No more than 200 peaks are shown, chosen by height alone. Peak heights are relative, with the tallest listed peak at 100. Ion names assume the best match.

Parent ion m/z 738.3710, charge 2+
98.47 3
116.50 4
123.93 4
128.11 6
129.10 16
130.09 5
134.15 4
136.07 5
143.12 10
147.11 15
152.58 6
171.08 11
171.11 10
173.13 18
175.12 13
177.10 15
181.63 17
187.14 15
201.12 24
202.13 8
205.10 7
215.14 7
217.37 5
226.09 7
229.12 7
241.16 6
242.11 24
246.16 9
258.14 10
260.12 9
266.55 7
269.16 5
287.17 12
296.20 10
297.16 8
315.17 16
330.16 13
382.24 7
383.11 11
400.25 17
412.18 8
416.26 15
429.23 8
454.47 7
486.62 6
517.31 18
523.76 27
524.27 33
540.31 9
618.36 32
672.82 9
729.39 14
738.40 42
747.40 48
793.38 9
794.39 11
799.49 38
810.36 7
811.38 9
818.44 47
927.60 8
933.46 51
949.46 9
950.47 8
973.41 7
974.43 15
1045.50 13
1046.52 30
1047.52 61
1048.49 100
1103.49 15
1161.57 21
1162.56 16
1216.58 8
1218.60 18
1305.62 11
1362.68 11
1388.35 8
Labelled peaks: y1 175.12, y2 246.16, y4 416.26, y5 517.31, y6 618.36, y7 747.40, y8 818.44, y9 933.46, y10 1048.49, y11 1161.57, y12 1218.60, y13 1305.62, b2 171.11, b3 258.14, b4 315.17, y7-18 729.39, y14-18^2+ 672.82, b4-18 297.16, a2 143.12, a4 287.17, int TTG-18 242.11, int TTG 260.12
Peptide call: LGSGLDDAETTGLAR
Conf.: very strong, 99%
Also possible: -
Formula: C60H102N18O25
Mass error: +0.7 ppm
Bonds covered: 12 of 14
Protein's organism: Arabidopsis thaliana

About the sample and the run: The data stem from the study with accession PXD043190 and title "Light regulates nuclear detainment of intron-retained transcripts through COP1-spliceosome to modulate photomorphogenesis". This one is from Arabidopsis thaliana. Proteolysis: trypsin. The instrument in this experiment was Orbitrap Fusion; ions were fragmented by HCD.